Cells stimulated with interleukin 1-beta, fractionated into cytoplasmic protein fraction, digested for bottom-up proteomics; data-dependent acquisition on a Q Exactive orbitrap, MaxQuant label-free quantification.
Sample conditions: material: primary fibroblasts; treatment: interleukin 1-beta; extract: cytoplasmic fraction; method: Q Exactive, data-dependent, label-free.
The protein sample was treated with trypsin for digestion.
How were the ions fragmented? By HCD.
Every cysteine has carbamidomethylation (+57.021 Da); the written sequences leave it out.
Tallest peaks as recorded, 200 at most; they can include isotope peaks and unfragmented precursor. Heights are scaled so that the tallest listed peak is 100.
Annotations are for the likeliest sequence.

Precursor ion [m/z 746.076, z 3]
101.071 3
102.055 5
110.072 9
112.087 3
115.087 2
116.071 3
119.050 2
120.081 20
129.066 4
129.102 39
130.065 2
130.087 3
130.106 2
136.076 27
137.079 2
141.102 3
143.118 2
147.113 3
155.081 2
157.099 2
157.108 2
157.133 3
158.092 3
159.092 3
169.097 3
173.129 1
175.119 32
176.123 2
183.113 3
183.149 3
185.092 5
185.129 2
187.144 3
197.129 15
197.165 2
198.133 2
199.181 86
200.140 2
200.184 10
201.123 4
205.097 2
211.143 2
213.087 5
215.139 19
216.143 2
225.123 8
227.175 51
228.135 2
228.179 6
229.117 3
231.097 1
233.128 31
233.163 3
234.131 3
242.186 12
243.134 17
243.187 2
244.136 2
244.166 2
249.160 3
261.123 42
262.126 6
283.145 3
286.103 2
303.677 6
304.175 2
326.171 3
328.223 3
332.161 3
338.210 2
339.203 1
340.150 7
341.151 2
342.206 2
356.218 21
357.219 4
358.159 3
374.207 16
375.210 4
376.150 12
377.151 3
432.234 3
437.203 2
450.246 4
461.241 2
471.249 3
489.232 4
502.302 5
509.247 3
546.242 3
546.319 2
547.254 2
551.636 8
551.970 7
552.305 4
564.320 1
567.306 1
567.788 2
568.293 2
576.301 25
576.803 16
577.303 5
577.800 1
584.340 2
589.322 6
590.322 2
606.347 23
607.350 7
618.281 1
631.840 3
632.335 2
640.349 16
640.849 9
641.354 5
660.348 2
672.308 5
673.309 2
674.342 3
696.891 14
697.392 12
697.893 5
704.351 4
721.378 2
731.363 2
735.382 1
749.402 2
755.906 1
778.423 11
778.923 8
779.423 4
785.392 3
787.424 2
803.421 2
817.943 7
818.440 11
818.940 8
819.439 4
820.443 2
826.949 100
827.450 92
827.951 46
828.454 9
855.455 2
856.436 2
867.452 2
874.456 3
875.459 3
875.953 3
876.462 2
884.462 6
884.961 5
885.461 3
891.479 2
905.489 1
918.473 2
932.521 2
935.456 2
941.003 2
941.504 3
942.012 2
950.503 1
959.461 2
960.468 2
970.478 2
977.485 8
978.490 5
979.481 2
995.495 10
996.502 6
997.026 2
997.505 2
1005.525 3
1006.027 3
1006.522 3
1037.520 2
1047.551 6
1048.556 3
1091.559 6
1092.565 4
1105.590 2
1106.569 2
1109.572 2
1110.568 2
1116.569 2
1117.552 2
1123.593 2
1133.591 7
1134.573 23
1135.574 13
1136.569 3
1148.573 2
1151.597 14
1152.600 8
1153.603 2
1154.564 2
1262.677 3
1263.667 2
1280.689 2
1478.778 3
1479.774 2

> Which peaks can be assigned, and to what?
y1: 175.119
y4: 606.347
y4++: 303.677
y5: 721.378
y7: 891.479
y9: 1151.597
y9++: 576.301
y10++: 640.349
y11++: 696.891
y12++: 778.423
y13++: 826.949
y14++: 884.462
y15++: 941.003
y16++: 1005.525
b2: 227.175
b3: 356.218
y1-H2O: 157.108
y1-NH3: 158.092
y4-NH3: 589.322
y5-NH3: 704.351
y6-NH3: 803.421
y7-NH3: 874.456
y8-NH3: 1037.520
y9-H2O: 1133.591
y9-NH3: 1134.573
y9-NH3++: 567.788
y10-NH3++: 631.840
y13-H2O++: 817.943
y13-NH3++: 818.440
y14-H2O++: 875.459
b3-H2O: 338.210
a2: 199.181
a3: 328.223
int(DP-CO): 185.092
int(ID-CO): 201.123
int(DP): 213.087
int(LE-CO): 215.139
int(LE-H2O): 225.123
int(ID): 229.117
int(PY-CO): 233.128
int(LK): 242.186
int(LE): 243.134
int(PY): 261.123
int(IDP): 326.171
int(PYA): 332.161
int(EID-H2O): 340.150
int(EID): 358.159
int(PYL): 374.207
int(DPY): 376.150
int(FQR): 432.234
int(LEID): 471.249
int(IDPY): 489.232
int(PYLK): 502.302
imm Q: 101.071
imm E: 102.055
imm R-NH3: 112.087
imm F: 120.081
imm Y: 136.076
imm Y 13C: 137.079
y1 13C: 176.123
a2 13C: 200.184
int(LE-CO) 13C: 216.143
b2 13C: 228.179
int(PY-CO) 13C: 234.131
int(LK) 13C: 243.187
int(LE) 13C: 244.136
int(PY) 13C: 262.126
int(EID-H2O) 13C: 341.151
b3 13C: 357.219
int(PYL) 13C: 375.210
int(DPY) 13C: 377.151
y9-NH3++ 13C: 568.293
y9++ 13C: 576.803
y9++ 13C2: 577.303
y9++ 13C3: 577.800
y4-NH3 13C: 590.322
y4 13C: 607.350
y10++ 13C: 640.849
y10++ 13C2: 641.354
y11++ 13C: 697.392
y11++ 13C2: 697.893
y12++ 13C: 778.923
y12++ 13C2: 779.423
y13-NH3++ 13C: 818.940
y13-NH3++ 13C2: 819.439
y13++ 13C: 827.450
y13++ 13C2: 827.951
y13++ 13C3: 828.454
y14-H2O++ 13C: 875.953
y14-H2O++ 13C2: 876.462
y14++ 13C: 884.961
y14++ 13C2: 885.461
y15++ 13C: 941.504
y15++ 13C2: 942.012
y16++ 13C: 1006.027
y16++ 13C2: 1006.522
y9-NH3 13C: 1135.574
y9-NH3 13C2: 1136.569
y9 13C: 1152.600
y9 13C2: 1153.603

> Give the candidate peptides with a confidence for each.
LLEIDPYLKPYAVDFQRR
Match probability: 99%

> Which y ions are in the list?
y1, y4, y5, y7, y9, y10, y11, y12, y13, y14, y15 and y16.